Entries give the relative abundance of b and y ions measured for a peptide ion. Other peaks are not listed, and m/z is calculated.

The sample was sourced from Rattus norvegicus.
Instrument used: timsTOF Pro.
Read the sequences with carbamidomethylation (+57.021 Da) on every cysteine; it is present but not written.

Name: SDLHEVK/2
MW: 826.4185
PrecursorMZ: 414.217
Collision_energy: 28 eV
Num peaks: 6
453.21 62 b(4)
512.28 87 y(4)
582.25 26 b(5)
625.37 100 y(5)
681.32 46 b(6)
740.39 53 y(6)

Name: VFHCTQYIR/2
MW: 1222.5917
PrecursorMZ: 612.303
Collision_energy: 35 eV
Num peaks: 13
288.20 20 y(2)
384.20 23 b(3)
451.27 8 y(3)
544.23 19 b(4)
579.32 15 y(4)
645.28 6 b(5)
680.37 57 y(5)
773.34 12 b(6)
840.40 100 y(6)
936.40 8 b(7)
977.46 31 y(7)
1049.49 7 b(8)
1124.53 6 y(8)

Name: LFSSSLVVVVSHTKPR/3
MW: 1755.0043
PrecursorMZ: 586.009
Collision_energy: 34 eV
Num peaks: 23
261.16 37 b(2)
272.17 50 y(2)
348.19 45 b(3)
400.27 28 y(3)
412.74 68 y(7)(2+)
462.27 45 y(8)(2+)
501.31 88 y(4)
511.81 75 y(9)(2+)
522.26 6 b(5)
561.34 97 y(10)(2+)
617.89 73 y(11)(2+)
638.37 43 y(5)
661.40 36 y(12)(2+)
704.92 67 y(13)(2+)
725.41 97 y(6)
748.43 40 y(14)(2+)
821.97 67 y(15)(2+)
824.47 100 y(7)
833.48 32 b(8)
923.54 65 y(8)
1022.61 65 y(9)
1121.68 31 y(10)
1321.80 33 y(12)

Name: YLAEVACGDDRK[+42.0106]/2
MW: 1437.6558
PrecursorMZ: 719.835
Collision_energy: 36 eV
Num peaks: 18
277.15 23 b(2)
345.22 19 y(2)
348.19 29 b(3)
460.25 14 y(3)
477.23 31 b(4)
575.28 15 y(4)
576.30 10 b(5)
632.30 62 y(5)
647.34 12 b(6)
792.33 71 y(6)
807.37 18 b(7)
863.37 100 y(7)
864.39 13 b(8)
962.44 28 y(8)
1091.48 12 y(9)
1162.52 29 y(10)
1250.55 11 b(11)
1275.60 5 y(11)

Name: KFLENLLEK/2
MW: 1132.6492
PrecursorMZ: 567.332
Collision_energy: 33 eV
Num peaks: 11
389.24 49 y(3)
502.32 35 y(4)
518.30 6 b(4)
616.37 44 y(5)
632.34 41 b(5)
745.41 38 y(6)
745.42 63 b(6)
858.49 100 y(7)
858.51 87 b(7)
987.55 65 b(8)
1005.56 27 y(8)

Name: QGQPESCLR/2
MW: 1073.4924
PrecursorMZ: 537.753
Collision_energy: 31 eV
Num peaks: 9
288.20 21 y(2)
314.15 9 b(3)
448.23 11 y(3)
535.27 13 y(4)
664.31 33 y(5)
761.36 100 y(6)
889.42 13 y(7)
900.39 7 b(8)
946.44 12 y(8)

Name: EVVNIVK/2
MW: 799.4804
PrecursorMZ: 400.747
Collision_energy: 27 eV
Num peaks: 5
246.18 46 y(2)
359.27 55 y(3)
442.23 77 b(4)
473.31 100 y(4)
572.38 82 y(5)

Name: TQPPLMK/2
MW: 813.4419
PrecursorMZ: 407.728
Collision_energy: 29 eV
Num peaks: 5
230.11 48 b(2)
278.15 60 y(2)
391.24 31 y(3)
488.29 62 y(4)
585.34 100 y(5)

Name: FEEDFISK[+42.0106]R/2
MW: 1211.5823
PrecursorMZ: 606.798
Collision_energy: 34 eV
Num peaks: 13
277.12 100 b(2)
345.22 24 y(2)
406.16 21 b(3)
432.26 39 y(3)
521.19 34 b(4)
545.34 34 y(4)
668.26 23 b(5)
692.41 62 y(5)
781.34 22 b(6)
807.44 37 y(6)
936.48 70 y(7)
1038.48 21 b(8)
1065.52 30 y(8)

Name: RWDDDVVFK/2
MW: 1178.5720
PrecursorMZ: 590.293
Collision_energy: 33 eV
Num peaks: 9
294.18 73 y(2)
458.21 50 b(3)
492.32 93 y(4)
573.24 14 b(4)
688.27 100 b(5)
722.37 54 y(6)
787.34 78 b(6)
886.41 35 b(7)
1033.47 35 b(8)